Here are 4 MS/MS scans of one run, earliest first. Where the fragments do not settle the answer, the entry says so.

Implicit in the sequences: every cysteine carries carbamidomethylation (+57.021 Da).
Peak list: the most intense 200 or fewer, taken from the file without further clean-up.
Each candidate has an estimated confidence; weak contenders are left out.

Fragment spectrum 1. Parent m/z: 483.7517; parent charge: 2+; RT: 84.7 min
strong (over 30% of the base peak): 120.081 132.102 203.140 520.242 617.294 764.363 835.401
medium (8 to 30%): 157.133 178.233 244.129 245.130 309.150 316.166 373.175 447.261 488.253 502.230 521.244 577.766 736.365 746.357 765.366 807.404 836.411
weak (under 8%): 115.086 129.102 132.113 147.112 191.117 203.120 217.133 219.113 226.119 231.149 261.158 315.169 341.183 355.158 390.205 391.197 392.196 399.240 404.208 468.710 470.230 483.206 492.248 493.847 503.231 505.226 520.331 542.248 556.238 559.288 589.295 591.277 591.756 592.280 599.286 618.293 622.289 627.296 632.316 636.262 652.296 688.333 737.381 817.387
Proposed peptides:
1. KDEFPFAL (0.99)
Mods: none
Formula: C47H67N9O13
Precursor error: +3.1 ppm
Neutral mass: 965.489 Da
Residues whose order the peaks leave open: K1-D2
Annotated peaks: imm(F) = 120.081, y1 = 132.102, FA-CO internal = 191.117, y2 = 203.140, FP-CO internal = 217.133, FA internal = 219.113, b2-H2O = 226.119, b2 = 244.129, FP internal = 245.130, b5²⁺ = 309.150, PFA internal = 316.166, b3-H2O = 355.158, b3 = 373.175, FPF internal = 392.196, y4 = 447.261, a4 = 492.248, b4-H2O = 502.230, b4-H2O M+1 = 503.231, b4 = 520.242, EFPF internal = 521.244, a5 = 589.295, b5-H2O = 599.286, b5 = 617.294, b5 M+1 = 618.293, a6 = 736.365, b6-H2O = 746.357, b6 = 764.363, b6 M+1 = 765.366, a7 = 807.404, b7-H2O = 817.387, b7 = 835.401, b7 M+1 = 836.411

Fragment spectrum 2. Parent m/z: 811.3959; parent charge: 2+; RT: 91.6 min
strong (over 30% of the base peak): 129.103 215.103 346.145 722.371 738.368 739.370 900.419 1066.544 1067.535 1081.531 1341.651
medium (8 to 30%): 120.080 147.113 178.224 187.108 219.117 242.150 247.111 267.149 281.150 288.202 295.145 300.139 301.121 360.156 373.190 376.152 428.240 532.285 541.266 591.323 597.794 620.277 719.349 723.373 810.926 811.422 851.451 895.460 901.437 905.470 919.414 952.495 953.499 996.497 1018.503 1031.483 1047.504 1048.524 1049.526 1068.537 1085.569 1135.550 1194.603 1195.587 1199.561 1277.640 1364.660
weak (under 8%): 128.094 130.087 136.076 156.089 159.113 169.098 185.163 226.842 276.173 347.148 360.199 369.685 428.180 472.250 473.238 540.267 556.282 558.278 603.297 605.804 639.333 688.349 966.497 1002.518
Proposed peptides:
1. FFKPAMPFDLM[Oxidation]VY (0.99)
Mods: oxidation on M11
Formula: C80H112N14O18S2
Precursor error: +3.2 ppm
Neutral mass: 1620.777 Da
Residues whose order the peaks leave open: P4-A5, P7-F8, V12-Y13
Annotated peaks: imm(F) = 120.080, imm(Y) = 136.076, a2 = 267.149, y2 = 281.150, b2 = 295.145, PAM internal = 300.139, PFD internal = 360.156, LM[Oxidation]V internal = 360.199, DLM[Oxidation] internal = 376.152, y3 = 428.180, PFDL internal = 473.238, y4 = 541.266, b5 = 591.323, b10²⁺ = 597.794, PFDLM[Oxidation] internal = 620.277, PFDLM[Oxidation]V internal = 719.349, b6 = 722.371, b6 M+1 = 723.373, y6-CH4SO = 739.370, y7 = 900.419, b8 = 966.497, b9 = 1081.531, y10-CH4SO = 1135.550, b10 = 1194.603, y10 = 1199.561, b11-CH4SO = 1277.640, b11 = 1341.651

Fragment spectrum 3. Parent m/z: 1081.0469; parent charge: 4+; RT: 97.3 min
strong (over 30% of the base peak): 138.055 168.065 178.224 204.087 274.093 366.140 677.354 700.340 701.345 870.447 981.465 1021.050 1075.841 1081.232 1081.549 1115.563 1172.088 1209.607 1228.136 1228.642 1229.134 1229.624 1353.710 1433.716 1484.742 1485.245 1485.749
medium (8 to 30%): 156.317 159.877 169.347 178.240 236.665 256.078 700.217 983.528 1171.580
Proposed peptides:
1. DIQMPDGIRREEFVQWVELLPDAQTPSWLGLPNNAER isolated at M+1 (0.60)
Neutral mass: 4320.158 Da (M+1 peak)
Annotated peaks: y12²⁺ = 677.354, y6 = 700.340, y6 M+1 = 701.345, y8 = 870.447, y9 = 983.528, b19²⁺ = 1171.580, b19²⁺ M+1 = 1172.088, b20²⁺ = 1228.136, b20²⁺ M+1 = 1228.642, b20²⁺ M+2 = 1229.134, y12 = 1353.710, b24²⁺ = 1433.716

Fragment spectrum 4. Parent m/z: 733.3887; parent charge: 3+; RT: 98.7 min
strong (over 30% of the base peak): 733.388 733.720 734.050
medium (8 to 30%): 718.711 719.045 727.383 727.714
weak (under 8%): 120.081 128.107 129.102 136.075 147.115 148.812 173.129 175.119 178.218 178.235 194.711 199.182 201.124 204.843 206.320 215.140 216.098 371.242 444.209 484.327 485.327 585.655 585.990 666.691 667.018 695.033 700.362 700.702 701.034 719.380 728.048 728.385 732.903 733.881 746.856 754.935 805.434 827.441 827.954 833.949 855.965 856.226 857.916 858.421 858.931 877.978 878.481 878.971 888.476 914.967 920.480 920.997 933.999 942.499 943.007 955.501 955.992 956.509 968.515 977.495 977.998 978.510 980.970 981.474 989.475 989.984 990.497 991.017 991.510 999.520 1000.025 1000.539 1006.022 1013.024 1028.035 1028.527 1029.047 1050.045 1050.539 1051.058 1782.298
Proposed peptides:
1. VTNETLTLTFTVLQDIPVR plus a calcium ion in place of two protons (+37.947 Da), site not determined (0.90)
Neutral mass: 2197.144 Da
Annotated peaks: imm(F) = 120.081, a2 = 173.129, y1 = 175.119, b2 = 201.124, TL internal = 215.140, TN internal = 216.098, y3 = 371.242, b4 = 444.209, y4 = 484.327, y4 M+1 = 485.327, y18³⁺ = 700.362, y18³⁺ M+1 = 700.702, y18³⁺ M+2 = 701.034, p-H2O³⁺ = 727.383, p-H2O³⁺ M+1 = 727.714, p-H2O³⁺ M+2 = 728.048, p-H2O³⁺ M+3 = 728.385, p³⁺ = 733.388, p³⁺ M+1 = 733.720, p³⁺ M+2 = 734.050, y14²⁺ = 827.441, y15²⁺ = 877.978, y15²⁺ M+1 = 878.481, y16²⁺ = 942.499, y16²⁺ M+1 = 943.007, b9-H2O = 955.501, b9-H2O M+1 = 956.509, y17-NH3²⁺ = 991.017, y17²⁺ = 999.520, y17²⁺ M+1 = 1000.025, y18²⁺ = 1050.045, y18²⁺ M+1 = 1050.539

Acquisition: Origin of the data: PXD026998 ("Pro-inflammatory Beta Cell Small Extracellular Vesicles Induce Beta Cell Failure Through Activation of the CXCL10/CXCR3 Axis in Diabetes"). The analysed material came from Mus musculus. Recorded for this sample: strain: MIN6; material: small extracellular vesicles from beta cells; treatment: pro-inflammatory cytokines. Digestion of the proteins employed trypsin. These are HCD spectra acquired on Orbitrap Fusion Lumos.